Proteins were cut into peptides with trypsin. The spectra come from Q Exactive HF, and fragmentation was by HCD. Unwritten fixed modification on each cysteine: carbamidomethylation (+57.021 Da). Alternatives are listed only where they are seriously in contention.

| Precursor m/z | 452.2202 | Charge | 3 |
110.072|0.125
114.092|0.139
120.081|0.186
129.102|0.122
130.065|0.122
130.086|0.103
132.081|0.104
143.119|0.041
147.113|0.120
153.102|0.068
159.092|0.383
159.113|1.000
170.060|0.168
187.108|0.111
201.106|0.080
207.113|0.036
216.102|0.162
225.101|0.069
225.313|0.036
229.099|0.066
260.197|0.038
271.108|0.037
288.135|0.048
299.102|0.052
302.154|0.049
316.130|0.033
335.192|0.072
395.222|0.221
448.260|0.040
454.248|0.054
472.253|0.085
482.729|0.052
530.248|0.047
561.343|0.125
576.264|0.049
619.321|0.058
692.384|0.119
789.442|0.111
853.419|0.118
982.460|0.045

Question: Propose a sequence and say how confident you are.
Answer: SVWESFFHSTK
How sure: high

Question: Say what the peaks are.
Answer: immonium H 110.072, immonium F 120.081, y1-H2O 129.102, y1-NH3 130.086, y1 147.113, y3-H2O++ 159.092, a2 159.113, b2 187.108, int. WE-CO 288.135, int. WE 316.130, y3 335.192, y4-H2O 454.248, y4 472.253, y8-H2O++ 482.729, y9-NH3++ 576.264, y5 619.321, y7 853.419, y8 982.460

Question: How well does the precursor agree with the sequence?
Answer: Calculated m/z: 452.2191; error: +2.5 ppm.

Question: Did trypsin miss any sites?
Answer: No missed cleavages.

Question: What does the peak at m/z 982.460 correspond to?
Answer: The peak at m/z 982.460 is assigned to y8, which represents the last 8 residues (ESFFHSTK), charge 1+.

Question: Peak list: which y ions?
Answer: y1, y3, y4, y5, y7 and y8.